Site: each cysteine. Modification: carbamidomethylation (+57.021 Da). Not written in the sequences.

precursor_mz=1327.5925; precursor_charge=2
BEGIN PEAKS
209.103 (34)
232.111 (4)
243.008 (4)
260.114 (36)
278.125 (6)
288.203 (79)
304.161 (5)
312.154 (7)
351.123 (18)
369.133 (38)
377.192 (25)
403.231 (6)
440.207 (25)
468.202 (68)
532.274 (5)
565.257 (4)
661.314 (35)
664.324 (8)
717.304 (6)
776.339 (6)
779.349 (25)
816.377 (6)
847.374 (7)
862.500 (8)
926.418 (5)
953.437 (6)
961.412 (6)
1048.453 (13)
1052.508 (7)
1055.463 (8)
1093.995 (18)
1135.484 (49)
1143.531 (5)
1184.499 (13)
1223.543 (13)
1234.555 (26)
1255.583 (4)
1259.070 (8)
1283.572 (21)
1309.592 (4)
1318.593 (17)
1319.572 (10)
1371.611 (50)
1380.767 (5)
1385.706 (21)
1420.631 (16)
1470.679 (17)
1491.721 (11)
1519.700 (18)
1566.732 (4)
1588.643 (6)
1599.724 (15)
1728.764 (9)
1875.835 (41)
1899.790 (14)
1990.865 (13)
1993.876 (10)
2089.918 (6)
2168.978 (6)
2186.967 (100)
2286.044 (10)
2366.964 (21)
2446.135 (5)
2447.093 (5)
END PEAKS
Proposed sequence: HACVPVDFEEVHVSSNADEEDIR - near certain, 99%
Molecular formula: C111H168N32O42S | Theoretical neutral mass: 2653.1715 Da | Matched intensity: 82% | Taxon: Mus musculus | Precursor neutral mass: 2653.170 Da
Fragment annotation:
288.203 y2
403.231 y3
532.274 y4
661.314 y5
776.339 y6
847.374 y7
1048.453 y9
1135.484 y10
1234.555 y11
1371.611 y12
1470.679 y13
1599.724 y14
1728.764 y15
1875.835 y16
1990.865 y17
2089.918 y18
2186.967 y19
1093.995 y19^2+
2286.044 y20
1143.531 y20^2+
1223.543 y21^2+
1259.070 y22^2+
209.103 b2
369.133 b3
468.202 b4
565.257 b5
664.324 b6
779.349 b7
926.418 b8
1055.463 b9
1184.499 b10
1283.572 b11
1420.631 b12
1519.700 b13
1993.876 b18
2366.964 b21
2168.978 y19-18
351.123 b3-18
440.207 a4
1255.583 a11
1318.593 parent-18^2+
312.154 int PVD
717.304 int PVDFEE

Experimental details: The sample derives from Mus musculus. Conditions of this sample: genotype: wild type. The protease used was trypsin. Instrument: Q Exactive Plus, HCD.